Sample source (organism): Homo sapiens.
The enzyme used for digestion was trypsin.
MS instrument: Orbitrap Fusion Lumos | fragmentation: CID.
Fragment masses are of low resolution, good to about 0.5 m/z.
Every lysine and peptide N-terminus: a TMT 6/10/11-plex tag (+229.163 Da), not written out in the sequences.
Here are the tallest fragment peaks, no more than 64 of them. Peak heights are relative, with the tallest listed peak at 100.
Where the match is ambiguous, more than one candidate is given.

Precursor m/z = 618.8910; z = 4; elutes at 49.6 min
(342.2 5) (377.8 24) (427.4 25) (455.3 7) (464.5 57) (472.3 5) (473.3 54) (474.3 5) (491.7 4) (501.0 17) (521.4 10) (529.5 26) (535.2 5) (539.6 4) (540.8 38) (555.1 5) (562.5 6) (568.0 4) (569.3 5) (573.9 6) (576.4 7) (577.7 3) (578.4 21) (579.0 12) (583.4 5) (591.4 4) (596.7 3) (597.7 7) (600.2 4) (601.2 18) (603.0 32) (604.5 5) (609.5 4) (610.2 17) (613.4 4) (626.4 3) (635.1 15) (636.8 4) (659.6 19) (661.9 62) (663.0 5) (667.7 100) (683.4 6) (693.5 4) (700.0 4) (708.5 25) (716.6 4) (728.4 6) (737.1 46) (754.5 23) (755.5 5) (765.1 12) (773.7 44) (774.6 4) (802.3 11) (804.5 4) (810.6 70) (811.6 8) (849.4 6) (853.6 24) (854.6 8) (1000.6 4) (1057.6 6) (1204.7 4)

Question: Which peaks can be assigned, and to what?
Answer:
ion	m/z
b5(2+)	377.8
b6(2+)	427.4
y4(2+)	464.5
y2	473.3
y2 isotope	474.3
b7(2+)	501.0
y5(2+)	521.4
b8(2+)	529.5
y10(3+)	540.8
b3	569.3
y6(2+)	578.4
b9(2+)	603.0
y7(2+)	635.1
b10(2+)	659.6
b4	683.4
y8(2+)	708.5
b11(2+)	716.6
y9(2+)	737.1
b5	754.5
b5 isotope	755.5
b12(2+)	773.7
y10(2+)	810.6
b6	853.6
b6 isotope	854.6
b8	1057.6
b9	1204.7

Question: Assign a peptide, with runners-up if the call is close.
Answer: IILNAVFGFINNPKPK (confident, 99%)

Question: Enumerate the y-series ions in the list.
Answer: y2, y4, y5, y6, y7, y8, y9 and y10.

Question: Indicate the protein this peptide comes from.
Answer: Torsin-1A (TOR1A, O14656), residues 78 to 93.

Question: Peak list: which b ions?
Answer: b3, b4, b5, b6, b7, b8, b9, b10, b11 and b12.

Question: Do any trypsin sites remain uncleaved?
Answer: None present.